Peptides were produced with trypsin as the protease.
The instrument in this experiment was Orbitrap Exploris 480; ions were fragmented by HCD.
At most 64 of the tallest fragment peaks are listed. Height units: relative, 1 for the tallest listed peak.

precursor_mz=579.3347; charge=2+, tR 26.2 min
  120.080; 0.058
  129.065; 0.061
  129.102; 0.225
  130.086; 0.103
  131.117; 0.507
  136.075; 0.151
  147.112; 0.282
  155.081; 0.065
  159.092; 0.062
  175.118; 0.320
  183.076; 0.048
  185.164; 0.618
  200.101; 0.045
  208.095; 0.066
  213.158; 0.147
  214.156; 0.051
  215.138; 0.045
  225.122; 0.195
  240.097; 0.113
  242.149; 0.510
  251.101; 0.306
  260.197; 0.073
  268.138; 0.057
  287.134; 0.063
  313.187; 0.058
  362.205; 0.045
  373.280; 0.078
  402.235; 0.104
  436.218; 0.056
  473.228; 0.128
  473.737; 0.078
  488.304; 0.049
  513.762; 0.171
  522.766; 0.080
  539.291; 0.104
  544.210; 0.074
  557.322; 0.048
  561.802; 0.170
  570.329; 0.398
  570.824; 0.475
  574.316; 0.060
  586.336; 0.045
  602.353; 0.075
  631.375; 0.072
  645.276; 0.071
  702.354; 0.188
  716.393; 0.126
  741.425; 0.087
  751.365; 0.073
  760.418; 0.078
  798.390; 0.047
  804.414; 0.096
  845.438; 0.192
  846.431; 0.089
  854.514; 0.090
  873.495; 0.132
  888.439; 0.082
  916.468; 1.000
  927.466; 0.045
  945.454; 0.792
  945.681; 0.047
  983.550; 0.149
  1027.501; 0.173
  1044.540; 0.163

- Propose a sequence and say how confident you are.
  1) QRIETLIER: 99%

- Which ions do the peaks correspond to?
  - y1, 175.118
- b2-NH3, 268.138
- y2-NH3, 287.134
- b6-H2O++, 362.205
- parent-H2O++, 570.329
- parent-NH3++, 570.824
- y5, 631.375
- b6, 741.425
- y6, 760.418
- b7, 854.514
- y7, 873.495
- b8, 983.550

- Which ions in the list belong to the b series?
  b6, b7 and b8.

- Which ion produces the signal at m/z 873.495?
  The signal at m/z 873.495 is annotated y7: the last 7 residues (IETLIER), charge 1+.